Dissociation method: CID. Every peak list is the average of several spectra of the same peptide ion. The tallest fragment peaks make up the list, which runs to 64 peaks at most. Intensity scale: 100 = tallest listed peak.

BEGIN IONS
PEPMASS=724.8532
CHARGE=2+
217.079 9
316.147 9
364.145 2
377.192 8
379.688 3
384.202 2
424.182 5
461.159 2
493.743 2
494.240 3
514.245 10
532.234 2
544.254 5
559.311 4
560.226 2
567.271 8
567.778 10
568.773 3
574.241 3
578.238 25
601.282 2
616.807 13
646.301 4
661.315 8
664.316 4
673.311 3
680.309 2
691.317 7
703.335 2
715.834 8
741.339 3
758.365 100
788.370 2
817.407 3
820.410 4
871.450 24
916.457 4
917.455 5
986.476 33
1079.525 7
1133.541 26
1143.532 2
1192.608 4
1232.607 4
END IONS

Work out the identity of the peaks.
* 377.192 = y3 +MAR
* 514.245 = y4 +H
* 661.315 = y5 +F
* 758.365 = y6 +P
* 379.688 = y6++
* 871.450 = y7 +L
* 986.476 = y8 +D
* 493.743 = y8++
* 1133.541 = y9 +F
* 567.271 = y9++
* 1232.607 = y10 +V
* 616.807 = y10++
* 217.079 = b2 +TD
* 316.147 = b3 +V
* 578.238 = b5 +FD
* 691.317 = b6 +L
* 788.370 = b7 +P
* 741.339 = y6-NH3
* 560.226 = b5-H2O
* 673.311 = b6-H2O
* 715.834 = precursor-H2O++
* 494.240 = y8++ isotope
* 567.778 = y9++ isotope

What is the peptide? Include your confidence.
TDVFDLPFHMAR
Chance of being right: 99%